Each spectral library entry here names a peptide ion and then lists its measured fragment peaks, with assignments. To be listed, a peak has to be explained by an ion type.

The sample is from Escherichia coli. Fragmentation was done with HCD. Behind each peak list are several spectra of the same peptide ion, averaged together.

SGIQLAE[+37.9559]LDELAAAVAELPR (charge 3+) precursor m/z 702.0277
101.071	19	Imm-Q
102.055	13	Imm-E
175.119	58	y1
255.146	62	y2-NH3
272.172	36	y2
300.157	14	int VAE
385.256	41	y3
514.300	29	y4
585.337	100	y5
684.405	59	y6
755.442	58	y7
803.398	13	y15(2+)
826.478	63	y8
897.517	49	y9
1094.485	14	b10
Certainty: 0.99

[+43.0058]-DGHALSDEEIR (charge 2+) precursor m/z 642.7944
110.072	45	Imm-H
167.093	9	int GH-CO
175.119	34	y1
195.088	16	int GH
209.102	11	int HA
266.125	14	int GHA
288.203	32	y2
325.125	27	a3
353.120	60	b3
424.157	48	b4
535.266	20	y9(2+)
537.244	14	b5
546.285	28	y4
563.779	20	y10(2+)
661.309	12	y5
748.346	61	y6
861.431	79	y7
932.468	100	y8
Certainty: 0.99

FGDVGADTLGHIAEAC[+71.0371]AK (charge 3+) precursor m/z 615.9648
110.072	7	Imm-H
120.081	100	Imm-F
129.102	10	y1-H2O
130.086	6	y1-NH3
147.113	9	y1
157.134	14	int IA-CO
159.077	8	int AD-CO
177.102	10	a2
185.129	9	int IA
187.072	10	int AD
195.088	4	int GH
205.097	14	b2
218.150	7	y2
244.093	4	int GAD
320.124	37	b3
345.140	5	int GADT
392.198	8	y3
463.234	8	y4
592.276	5	y5
663.313	16	y6
714.352	12	y14(2+)
776.398	9	y7
913.456	6	y8
970.478	14	y9
1083.561	3	y10
Certainty: 0.99

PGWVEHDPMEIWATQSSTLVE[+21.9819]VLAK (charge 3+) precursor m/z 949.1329
101.071	10	Imm-Q
102.055	11	Imm-E
110.071	19	Imm-H
129.102	35	y1-H2O
130.086	28	y1-NH3
147.113	45	y1
155.082	17	b2
159.092	100	Imm-W
200.139	11	y2-H2O
201.123	17	y2-NH3
215.139	10	int TL
218.150	38	y2
229.117	16	int VE
253.093	17	int HD
267.108	10	int EH
331.233	18	y3
341.161	48	b3
358.143	9	int PME
412.233	14	a4
440.230	13	b4
569.271	11	b5
589.748	10	b10(2+)
706.328	10	b6
821.353	31	b7
1068.593	11	y10
1178.495	12	b10
1291.582	9	b11
1297.686	11	y12
1368.751	10	y13
Certainty: 0.99